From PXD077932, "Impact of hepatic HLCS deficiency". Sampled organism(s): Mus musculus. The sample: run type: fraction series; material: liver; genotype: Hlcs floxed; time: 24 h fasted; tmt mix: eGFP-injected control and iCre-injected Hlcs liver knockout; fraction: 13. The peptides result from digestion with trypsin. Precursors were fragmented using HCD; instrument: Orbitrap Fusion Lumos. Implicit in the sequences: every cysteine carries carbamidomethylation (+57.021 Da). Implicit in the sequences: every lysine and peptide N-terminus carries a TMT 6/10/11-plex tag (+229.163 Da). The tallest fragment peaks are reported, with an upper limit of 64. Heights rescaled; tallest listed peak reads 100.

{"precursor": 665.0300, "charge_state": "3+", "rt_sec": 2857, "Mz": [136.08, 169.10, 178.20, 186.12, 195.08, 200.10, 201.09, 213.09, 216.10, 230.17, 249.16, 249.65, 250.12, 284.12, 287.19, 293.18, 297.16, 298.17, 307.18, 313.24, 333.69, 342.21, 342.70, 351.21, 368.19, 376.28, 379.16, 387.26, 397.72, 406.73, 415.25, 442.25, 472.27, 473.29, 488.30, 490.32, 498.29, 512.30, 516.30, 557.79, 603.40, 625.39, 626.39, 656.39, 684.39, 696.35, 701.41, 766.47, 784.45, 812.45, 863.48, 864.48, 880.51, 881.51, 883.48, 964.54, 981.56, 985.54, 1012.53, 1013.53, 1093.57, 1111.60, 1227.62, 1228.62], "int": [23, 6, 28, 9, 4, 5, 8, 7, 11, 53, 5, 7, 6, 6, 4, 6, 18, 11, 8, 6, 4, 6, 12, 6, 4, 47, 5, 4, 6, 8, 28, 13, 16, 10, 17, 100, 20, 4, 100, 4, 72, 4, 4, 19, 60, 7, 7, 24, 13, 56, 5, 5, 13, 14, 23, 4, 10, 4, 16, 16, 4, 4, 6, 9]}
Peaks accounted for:
376.28 → y1
490.32 → y2
603.40 → y3
766.47 → y4
880.51 → y5
981.56 → y6
287.19 → b1
415.25 → b2
516.30 → b3
684.39 → b5
812.45 → b6
883.48 → b7
1012.53 → b8
1227.62 → b10
473.29 → y2-NH3
863.48 → y5-NH3
964.54 → y6-NH3
1093.57 → y7-NH3
498.29 → b3-H2O
387.26 → a2
488.30 → a3
656.39 → a5
784.45 → a6
169.10 → internal PA
200.10 → internal AQ
201.09 → internal AE
216.10 → internal TN
297.16 → internal PAQ
368.19 → internal PAQA
379.16 → internal TNY
136.08 → Y immonium
230.17 → cleaved tag
864.48 → y5-NH3+i
881.51 → y5+i
1013.53 → b8+i
1228.62 → b10+i
Best hit: GQTPAQAETNYLNK
Probability: 99%
Formula: C81[13C]8H143N21[15N]2O28 | Calculated mass: 1992.0682 Da | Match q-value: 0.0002 | Source protein: Band 4.1-like protein 5 (Epb41l5, Q8BGS1) | Protein positions: 210-223 | Protein's organism: Mus musculus | Stretches of unproven order: P4-A5